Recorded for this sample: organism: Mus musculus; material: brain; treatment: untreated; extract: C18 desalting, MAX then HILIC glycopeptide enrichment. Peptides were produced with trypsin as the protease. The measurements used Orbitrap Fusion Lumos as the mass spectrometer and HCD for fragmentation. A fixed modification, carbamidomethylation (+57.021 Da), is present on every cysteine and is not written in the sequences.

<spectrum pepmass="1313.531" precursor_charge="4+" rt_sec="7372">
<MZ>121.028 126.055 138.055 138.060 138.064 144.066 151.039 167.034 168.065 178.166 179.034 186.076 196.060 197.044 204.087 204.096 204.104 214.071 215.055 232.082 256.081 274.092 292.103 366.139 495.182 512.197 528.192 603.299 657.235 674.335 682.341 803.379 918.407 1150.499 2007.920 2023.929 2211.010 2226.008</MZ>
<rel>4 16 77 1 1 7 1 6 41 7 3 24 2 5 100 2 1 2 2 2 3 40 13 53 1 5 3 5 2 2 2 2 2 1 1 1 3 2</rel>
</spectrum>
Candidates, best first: unassigned